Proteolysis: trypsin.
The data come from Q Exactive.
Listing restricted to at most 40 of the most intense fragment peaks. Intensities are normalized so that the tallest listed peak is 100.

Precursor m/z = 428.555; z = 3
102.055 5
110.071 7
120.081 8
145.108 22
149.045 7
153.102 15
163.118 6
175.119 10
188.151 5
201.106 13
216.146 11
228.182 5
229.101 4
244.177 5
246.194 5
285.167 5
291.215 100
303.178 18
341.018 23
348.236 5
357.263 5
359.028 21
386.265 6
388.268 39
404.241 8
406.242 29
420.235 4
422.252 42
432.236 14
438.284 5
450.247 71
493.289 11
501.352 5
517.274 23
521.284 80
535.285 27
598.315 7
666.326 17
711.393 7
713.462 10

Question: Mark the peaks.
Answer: E immonium = 102.055 | F immonium = 120.081 | tag ion = 145.108 | a1 = 188.151 | int. PM-CO = 201.106 | b1 = 216.146 | int. PM = 229.101 | b2-H2O = 285.167 | y1 = 291.215 | b2 = 303.178 | y2 = 406.242 | a3 = 422.252 | b3-H2O = 432.236 | b3 = 450.247 | a4 = 493.289 | y3-H2O = 517.274 | b4 = 521.284 | y3 = 535.285 | y4 = 666.326

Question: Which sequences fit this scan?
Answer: (+144.10)-ASFAPMEDK(+144.10)
Confidence: confident, 99%

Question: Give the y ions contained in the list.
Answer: y1, y2, y3 and y4.

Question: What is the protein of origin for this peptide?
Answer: Outer dense fiber protein 2 (Odf2, A3KGV1), residues 513 to 521.

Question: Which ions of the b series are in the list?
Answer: b1, b2, b3 and b4.